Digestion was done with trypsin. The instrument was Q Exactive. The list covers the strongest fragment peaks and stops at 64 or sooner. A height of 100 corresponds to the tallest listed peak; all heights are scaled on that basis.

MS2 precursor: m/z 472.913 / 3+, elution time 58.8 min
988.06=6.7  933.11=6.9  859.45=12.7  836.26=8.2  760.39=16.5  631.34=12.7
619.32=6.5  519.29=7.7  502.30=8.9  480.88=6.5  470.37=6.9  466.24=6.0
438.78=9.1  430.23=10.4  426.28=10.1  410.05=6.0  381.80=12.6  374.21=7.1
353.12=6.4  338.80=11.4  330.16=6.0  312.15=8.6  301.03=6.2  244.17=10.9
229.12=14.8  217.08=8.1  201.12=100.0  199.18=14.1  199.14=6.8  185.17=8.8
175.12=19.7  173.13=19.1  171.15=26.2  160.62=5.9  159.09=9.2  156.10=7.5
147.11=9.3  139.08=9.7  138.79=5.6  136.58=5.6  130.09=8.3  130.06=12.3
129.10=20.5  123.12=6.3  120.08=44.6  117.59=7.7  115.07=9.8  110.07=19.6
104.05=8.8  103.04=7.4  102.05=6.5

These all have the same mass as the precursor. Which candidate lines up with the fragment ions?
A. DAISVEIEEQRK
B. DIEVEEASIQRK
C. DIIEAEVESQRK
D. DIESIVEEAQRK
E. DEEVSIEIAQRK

DIESIVEEAQRK (D).

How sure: firm
Annotated peaks: 102.05 immonium E, 129.10 y1-H2O, 130.09 y1-NH3, 147.11 y1, 201.12 a2, 229.12 b2, 330.16 a3, 430.23 y7²⁺, 502.30 y4, 631.34 y5, 760.39 y6, 859.45 y7